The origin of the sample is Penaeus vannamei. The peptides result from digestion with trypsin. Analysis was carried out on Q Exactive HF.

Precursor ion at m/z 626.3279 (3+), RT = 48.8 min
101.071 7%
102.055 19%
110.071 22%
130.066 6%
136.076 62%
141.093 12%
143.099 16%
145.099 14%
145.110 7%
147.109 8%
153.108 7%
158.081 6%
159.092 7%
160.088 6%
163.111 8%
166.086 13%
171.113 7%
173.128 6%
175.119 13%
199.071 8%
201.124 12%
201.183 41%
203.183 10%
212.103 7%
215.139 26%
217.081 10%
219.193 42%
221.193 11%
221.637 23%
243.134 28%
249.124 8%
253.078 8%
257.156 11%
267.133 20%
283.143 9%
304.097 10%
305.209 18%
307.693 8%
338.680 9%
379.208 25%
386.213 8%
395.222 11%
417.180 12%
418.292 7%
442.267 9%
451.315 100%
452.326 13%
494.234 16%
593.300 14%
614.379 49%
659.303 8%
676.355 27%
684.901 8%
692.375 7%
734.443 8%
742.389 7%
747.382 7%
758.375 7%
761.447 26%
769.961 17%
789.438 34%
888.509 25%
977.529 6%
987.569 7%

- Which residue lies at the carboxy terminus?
  K, that is, lysine.

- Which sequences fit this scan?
    IEIGMDVAASEFYK(+304.21) 0.99

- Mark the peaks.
  102.055 imm(E), 136.076 imm(Y), 215.139 a2, 243.134 b2, 304.097 int GMD, 305.209 intact tag, 307.693 y2^2, 395.222 b4-H2O, 417.180 int IGMD, 451.315 y1, 614.379 y2, 659.303 b6, 758.375 b7, 761.447 y3, 977.529 y5

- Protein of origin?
  phosphopyruvate hydratase (eno, G3GDU2), residues 63 to 76.

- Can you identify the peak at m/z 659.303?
  Assignment for m/z 659.303: b6, i.e. the first 6 residues (IEIGMD), charge 1+.

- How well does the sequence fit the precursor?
  That is an error of +1.3 ppm, since the calculated m/z is 626.3271.